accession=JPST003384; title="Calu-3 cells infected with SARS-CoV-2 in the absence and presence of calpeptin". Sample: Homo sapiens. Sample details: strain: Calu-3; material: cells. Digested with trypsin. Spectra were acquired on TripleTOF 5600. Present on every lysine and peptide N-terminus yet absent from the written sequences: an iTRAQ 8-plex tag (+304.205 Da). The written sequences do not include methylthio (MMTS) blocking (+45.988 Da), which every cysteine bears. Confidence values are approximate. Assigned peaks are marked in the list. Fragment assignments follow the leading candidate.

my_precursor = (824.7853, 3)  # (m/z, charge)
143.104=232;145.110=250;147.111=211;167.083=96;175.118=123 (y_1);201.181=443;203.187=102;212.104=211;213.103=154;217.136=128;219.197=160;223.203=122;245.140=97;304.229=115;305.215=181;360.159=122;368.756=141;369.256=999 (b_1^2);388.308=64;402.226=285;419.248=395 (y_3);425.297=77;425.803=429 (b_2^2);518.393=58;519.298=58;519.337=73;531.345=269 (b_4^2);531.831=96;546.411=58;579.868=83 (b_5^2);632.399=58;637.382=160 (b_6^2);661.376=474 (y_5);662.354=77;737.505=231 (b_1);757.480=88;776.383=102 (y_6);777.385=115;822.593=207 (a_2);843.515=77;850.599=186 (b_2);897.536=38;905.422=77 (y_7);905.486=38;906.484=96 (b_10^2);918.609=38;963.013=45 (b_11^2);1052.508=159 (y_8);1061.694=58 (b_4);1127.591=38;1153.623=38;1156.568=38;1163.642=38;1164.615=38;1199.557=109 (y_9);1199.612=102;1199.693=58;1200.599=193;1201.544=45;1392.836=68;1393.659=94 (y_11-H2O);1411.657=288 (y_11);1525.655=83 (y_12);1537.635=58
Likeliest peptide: KIPNPDFFEDLEPFR
How sure: 0.99
PTMs: only the fixed ones | Monoisotopic mass: 2471.3310 Da | Precursor mass error: +1.2 ppm | Matched intensity: 49% | Cleavages seen: 13 of 14 | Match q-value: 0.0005 | Protein match: Calnexin (CANX, P27824) | Residues: 401-415 | Species: Homo sapiens | Precursor neutral mass: 2471.334 Da